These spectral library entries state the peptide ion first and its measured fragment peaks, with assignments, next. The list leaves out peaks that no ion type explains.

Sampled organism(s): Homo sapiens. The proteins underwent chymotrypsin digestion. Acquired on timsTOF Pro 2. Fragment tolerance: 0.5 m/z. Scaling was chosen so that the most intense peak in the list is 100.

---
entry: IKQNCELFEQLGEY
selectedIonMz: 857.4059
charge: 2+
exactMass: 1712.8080
MZ: [467.29, 481.26, 484.31, 553.30, 609.31, 610.31, 617.32, 673.85, 716.35, 738.34, 766.89, 829.43, 830.44, 848.41, 885.40, 976.49, 998.48, 1105.52, 1233.57, 1346.64]
rel: [20, 25, 20, 45, 100, 27, 54, 47, 32, 76, 41, 57, 32, 32, 28, 99, 26, 39, 20, 54]
ion: ["b4-NH3", "y4", "b4", "b9²⁺", "y5", "y5 13C", "b10²⁺", "b11²⁺", "b6", "y6", "b13²⁺", "b7", "b7 13C", "precursor-H2O²⁺", "y7", "b8", "y8", "b9", "b10", "b11"]
ID confidence: 99%

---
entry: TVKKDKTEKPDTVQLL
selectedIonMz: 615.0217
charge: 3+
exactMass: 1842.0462
MZ: [245.22, 373.27, 521.97, 529.84, 533.65, 556.34, 571.35, 609.37, 635.88, 735.93, 799.95, 856.49]
rel: [10, 8, 5, 10, 54, 5, 56, 11, 5, 43, 100, 26]
ion: ["y2", "y3", "y9²⁺", "b9²⁺", "b14³⁺", "y5-NH3", "b15³⁺", "precursor-H2O³⁺", "b11²⁺", "b13²⁺", "b14²⁺", "b15²⁺"]
ID confidence: 99%

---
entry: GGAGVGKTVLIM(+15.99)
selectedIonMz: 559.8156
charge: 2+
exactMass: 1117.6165
MZ: [215.17, 279.17, 509.30, 727.42, 777.46, 778.47, 823.49, 840.51, 876.52, 1004.54]
rel: [25, 26, 27, 86, 100, 46, 31, 81, 53, 31]
ion: ["a4", "y2", "b7-H2O", "b9", "y7", "y7 13C", "b10-NH3", "b10", "y8", "y10"]
ID confidence: 99%